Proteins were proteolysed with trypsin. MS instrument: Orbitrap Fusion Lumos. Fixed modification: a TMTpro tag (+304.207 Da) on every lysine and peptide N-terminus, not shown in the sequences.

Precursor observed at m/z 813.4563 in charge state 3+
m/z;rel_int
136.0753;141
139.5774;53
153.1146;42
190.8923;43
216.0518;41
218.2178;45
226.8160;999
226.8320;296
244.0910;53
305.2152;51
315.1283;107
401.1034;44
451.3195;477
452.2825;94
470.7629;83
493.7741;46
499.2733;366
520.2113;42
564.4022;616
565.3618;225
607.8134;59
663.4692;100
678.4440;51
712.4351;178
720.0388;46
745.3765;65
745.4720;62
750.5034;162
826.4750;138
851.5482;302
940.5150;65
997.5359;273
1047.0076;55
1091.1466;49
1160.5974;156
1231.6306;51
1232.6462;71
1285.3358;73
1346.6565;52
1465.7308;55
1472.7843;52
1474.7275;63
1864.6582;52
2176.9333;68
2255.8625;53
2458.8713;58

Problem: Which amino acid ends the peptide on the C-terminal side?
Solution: That is lysine (K).

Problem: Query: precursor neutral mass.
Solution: (m/z − 1.00728) × 3 = 2437.347 Da.

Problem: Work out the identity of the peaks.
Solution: 451.3195 y1 +K, 564.4022 y2 +L, 663.4692 y3 +V, 750.5034 y4 +S, 851.5482 y5 +T, 452.2825 b1 +F, 565.3618 b2 +L, 712.4351 b3 +F, 826.4750 b4 +N, 940.5150 b5 +N, 997.5359 b6 +G, 1160.5974 b7 +Y, 1231.6306 b8 +A, 1346.6565 b9 +D, 1474.7275 b10 +Q, 244.0910 int DQ, 315.1283 int ADQ, 136.0753 imm. Y, 305.2152 whole tag

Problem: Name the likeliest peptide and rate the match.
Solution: FLFNNGYADQITSVLK (99%)

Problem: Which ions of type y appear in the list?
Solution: y1, y2, y3, y4 and y5.

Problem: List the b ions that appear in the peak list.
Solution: b1, b2, b3, b4, b5, b6, b7, b8, b9 and b10.

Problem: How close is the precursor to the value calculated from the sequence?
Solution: The calculated value is m/z 813.4574, and the resulting error is -1.3 ppm.

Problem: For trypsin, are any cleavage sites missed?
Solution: No missed sites.